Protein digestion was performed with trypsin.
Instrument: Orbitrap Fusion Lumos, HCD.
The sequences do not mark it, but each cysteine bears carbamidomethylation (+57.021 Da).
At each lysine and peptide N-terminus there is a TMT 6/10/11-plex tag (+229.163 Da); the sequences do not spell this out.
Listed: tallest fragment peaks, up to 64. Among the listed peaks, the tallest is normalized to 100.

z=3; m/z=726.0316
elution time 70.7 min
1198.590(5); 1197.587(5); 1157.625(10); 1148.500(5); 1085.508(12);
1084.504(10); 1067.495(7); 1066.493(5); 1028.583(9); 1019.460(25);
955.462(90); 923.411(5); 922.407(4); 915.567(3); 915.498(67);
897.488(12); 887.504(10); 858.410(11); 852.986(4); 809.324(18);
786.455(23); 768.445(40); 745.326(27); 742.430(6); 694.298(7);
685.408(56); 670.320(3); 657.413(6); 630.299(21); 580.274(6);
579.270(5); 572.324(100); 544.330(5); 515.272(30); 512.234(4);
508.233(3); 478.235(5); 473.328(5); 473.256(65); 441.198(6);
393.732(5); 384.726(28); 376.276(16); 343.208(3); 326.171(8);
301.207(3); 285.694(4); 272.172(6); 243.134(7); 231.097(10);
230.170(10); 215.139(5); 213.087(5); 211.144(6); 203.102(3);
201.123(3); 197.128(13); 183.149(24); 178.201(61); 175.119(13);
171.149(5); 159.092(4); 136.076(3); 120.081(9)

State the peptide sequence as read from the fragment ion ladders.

Precursor m/z 726.0316, charge 3+, neutral mass 2175.073 Da.

y series, read from the C-terminus, starting from water plus a proton (19.018):
y1 175.119: +156.101 = R
y3 508.233: +333.114 = a gap that may be M(+15.99) + W (this step gives no order)
y4 579.270: +71.037 = A
y5 694.298: +115.028 = D
y6 809.324: +115.026 = D
y7 922.407: +113.083 = L/I
y8 1019.460: +97.053 = P
y9 1148.500: +129.040 = E
Remainder from the last y ion to MH+: 1027.58 = a gap that this step does not resolve

b series, reading in from the N-terminus, initial value a proton (1.007):
b1 301.207: +300.200 = A with the terminal +229.16
b3 473.256: +172.049 = a gap that may be D + G (this step gives no order)
b4 572.324: +99.068 = V
b5 685.408: +113.084 = L/I
b6 786.455: +101.047 = T
b7 915.498: +129.043 = E
b8 1028.583: +113.085 = L/I
b9 1157.625: +129.042 = E

Partial sequence: A<gap 172.049>VLTELEPLDDA<gap 333.114>R. I and L are not distinguished.

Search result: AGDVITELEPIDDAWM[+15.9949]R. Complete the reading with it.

Gap 172.049 -> GD (172.048)
Gap 333.114 -> WM[+15.9949] (333.115)
The peptide's calculated mass is 2175.072 Da.

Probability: 99%
Labelled peaks:
mz,ion
175.119,y1
508.233,y3
579.270,y4
694.298,y5
809.324,y6
922.407,y7
1019.460,y8
1148.500,y9
301.207,b1
473.256,b3
572.324,b4
685.408,b5
786.455,b6
915.498,b7
1028.583,b8
1157.625,b9
515.272,y4-CH4SO
630.299,y5-CH4SO
745.326,y6-CH4SO
858.410,y7-CH4SO
955.462,y8-CH4SO
1084.504,y9-CH4SO
1197.587,y10-CH4SO
768.445,b6-H2O
897.488,b7-H2O
544.330,a4
657.413,a5
887.504,a7
183.149,int. PI-CO
197.128,int. IT-H2O
203.102,int. TE-CO
211.144,int. PI
213.087,int. TE-H2O
215.139,int. IT
231.097,int. TE
243.134,int. EL
326.171,int. PID
441.198,int. PIDD
512.234,int. PIDDA
159.092,immonium W
230.170,cleaved tag
1085.508,y9-CH4SO isotope
1198.590,y10-CH4SO isotope